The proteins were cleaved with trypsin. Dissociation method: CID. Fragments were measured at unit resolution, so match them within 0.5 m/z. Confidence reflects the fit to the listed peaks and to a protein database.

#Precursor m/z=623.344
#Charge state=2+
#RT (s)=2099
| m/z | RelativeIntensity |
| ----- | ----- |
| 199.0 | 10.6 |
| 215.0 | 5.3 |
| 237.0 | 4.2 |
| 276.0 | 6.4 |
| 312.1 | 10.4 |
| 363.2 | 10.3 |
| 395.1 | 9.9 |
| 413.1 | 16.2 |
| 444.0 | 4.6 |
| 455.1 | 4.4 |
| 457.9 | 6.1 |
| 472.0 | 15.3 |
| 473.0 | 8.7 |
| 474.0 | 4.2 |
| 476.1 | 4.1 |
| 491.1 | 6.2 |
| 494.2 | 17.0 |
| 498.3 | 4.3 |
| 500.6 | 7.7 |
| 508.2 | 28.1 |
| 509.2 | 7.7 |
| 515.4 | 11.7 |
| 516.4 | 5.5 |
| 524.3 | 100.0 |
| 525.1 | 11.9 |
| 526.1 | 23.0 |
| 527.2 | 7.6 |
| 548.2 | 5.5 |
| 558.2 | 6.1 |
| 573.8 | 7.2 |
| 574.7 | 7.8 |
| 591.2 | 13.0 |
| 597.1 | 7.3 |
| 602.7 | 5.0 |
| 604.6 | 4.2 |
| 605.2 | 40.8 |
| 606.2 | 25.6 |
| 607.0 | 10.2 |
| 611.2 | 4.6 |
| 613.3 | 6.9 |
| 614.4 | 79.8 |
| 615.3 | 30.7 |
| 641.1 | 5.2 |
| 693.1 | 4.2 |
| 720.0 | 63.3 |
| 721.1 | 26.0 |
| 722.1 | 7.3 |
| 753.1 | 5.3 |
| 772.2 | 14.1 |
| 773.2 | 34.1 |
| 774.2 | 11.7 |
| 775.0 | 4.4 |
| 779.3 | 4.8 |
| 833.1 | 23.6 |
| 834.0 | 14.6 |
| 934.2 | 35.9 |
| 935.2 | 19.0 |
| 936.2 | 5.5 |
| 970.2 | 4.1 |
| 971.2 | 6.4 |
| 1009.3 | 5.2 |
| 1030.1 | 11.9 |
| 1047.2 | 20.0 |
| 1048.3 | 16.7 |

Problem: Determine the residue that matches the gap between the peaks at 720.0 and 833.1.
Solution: The step is 113.1; leucine or isoleucine (L/I) has residue mass 113.1 and matches it.

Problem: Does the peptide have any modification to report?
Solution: Nope.

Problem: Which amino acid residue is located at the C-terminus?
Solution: Arginine, R.

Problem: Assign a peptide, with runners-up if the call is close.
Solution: VVLTIDNQSTR (99%)

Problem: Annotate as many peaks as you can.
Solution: 276.0: y(2)+; 363.2: y(3)+; 491.1: y(4)+; 605.2: y(5)+; 720.0: y(6)+; 833.1: y(7)+; 934.2: y(8)+; 1047.2: y(9)+; 524.3: y(9)++; 573.8: y(10)++; 199.0: b(2)+; 312.1: b(3)+; 413.1: b(4)+; 526.1: b(5)+; 641.1: b(6)+; 970.2: b(9)+; 395.1: b(4)-H2O+; 508.2: b(5)-H2O+; 614.4: prec-H2O++; 509.2: b(5)-H2O+ isotope; 527.2: b(5)+ isotope; 721.1: y(6)+ isotope; 834.0: y(7)+ isotope; 935.2: y(8)+ isotope; 1048.3: y(9)+ isotope